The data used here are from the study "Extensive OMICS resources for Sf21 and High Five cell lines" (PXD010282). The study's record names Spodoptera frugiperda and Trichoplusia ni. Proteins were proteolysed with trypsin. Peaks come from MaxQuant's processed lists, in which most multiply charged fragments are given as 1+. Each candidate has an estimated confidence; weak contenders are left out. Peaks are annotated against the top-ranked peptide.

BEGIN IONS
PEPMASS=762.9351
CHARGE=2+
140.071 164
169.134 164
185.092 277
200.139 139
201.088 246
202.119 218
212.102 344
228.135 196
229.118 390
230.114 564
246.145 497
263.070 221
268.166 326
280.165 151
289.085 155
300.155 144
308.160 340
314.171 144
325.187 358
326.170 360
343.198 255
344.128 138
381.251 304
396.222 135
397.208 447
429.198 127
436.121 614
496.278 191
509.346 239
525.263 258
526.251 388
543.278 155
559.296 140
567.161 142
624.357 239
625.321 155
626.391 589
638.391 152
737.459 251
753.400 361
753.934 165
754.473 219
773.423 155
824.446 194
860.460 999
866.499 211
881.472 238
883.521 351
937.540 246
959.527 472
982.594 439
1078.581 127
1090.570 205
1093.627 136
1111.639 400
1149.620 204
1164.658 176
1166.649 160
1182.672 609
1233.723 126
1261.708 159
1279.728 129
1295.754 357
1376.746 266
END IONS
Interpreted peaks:
201.088 int(AE)
202.119 a2
212.102 b2-H2O
228.135 y2-H2O
229.118 y2-NH3
230.114 b2
246.145 y2
268.166 int(PVA)
300.155 int(AEV)
314.171 int(LAE)
325.187 b3-H2O
326.170 b3-NH3
343.198 b3
381.251 int(PVAL)
396.222 b4-H2O
397.208 b4-NH3
429.198 int(AEVE)
525.263 b5-H2O
526.251 b5-NH3
543.278 b5
625.321 b6-NH3
626.391 y6
737.459 y7-NH3
753.934 precursor-H2O++
866.499 y8-NH3
881.472 b8-H2O
883.521 y8
982.594 y9
1078.581 b10-NH3
1093.627 y10-H2O
1111.639 y10
1149.620 b11-NH3
1164.658 y11-H2O
1166.649 b11
1182.672 y11
1261.708 b12-H2O
1279.728 b12
1295.754 y12
1376.746 b13-NH3
Possible peptides:
- QTLAEVEKPVALNI, confident, 99%
Modifications: none
Molecular formula: C68H117N17O22
Calculated monoisotopic mass: 1523.8559 Da
Bonds covered: 8 of 13
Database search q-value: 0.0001
Precursor neutral mass: 1523.856 Da
Residues the ladder does not order: Q1-T2, E7-K8, P9-A11, N13-I14